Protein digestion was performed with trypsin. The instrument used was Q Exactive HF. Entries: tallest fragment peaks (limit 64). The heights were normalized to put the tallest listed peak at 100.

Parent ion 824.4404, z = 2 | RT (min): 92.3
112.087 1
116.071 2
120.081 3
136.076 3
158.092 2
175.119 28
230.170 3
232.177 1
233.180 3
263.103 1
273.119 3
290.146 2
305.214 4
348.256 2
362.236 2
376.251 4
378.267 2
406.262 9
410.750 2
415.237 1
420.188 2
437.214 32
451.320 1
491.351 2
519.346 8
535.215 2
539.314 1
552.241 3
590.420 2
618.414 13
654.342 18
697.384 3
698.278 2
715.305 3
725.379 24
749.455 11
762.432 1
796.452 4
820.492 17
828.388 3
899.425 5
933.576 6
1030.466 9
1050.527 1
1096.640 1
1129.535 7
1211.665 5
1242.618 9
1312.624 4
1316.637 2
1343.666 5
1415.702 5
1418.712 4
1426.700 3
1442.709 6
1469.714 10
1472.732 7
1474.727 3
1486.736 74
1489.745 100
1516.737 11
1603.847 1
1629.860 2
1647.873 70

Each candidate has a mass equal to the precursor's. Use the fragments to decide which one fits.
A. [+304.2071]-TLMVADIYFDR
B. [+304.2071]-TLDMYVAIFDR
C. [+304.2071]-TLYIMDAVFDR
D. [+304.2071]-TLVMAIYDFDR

Choice D, [+304.2071]-TLVMAIYDFDR.

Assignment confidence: 99%
Matched peaks: {"y1": 175.119, "y2": 290.146, "y3": 437.214, "y4": 552.241, "y5": 715.305, "y6": 828.388, "y7": 899.425, "y8": 1030.466, "y9": 1129.535, "y10": 1242.618, "b1": 406.262, "b2": 519.346, "b3": 618.414, "b4": 749.455, "b5": 820.492, "b6": 933.576, "b7": 1096.640, "b8": 1211.665, "y1-NH3": 158.092, "y2-NH3": 273.119, "y3-NH3": 420.188, "y4-NH3": 535.215, "y5-NH3": 698.278, "a1": 378.267, "a2": 491.351, "a3": 590.420, "precursor": 1647.873, "internal LVMA": 415.237, "R-NH3 immonium": 112.087, "F immonium": 120.081, "Y immonium": 136.076, "cleaved tag": 305.214}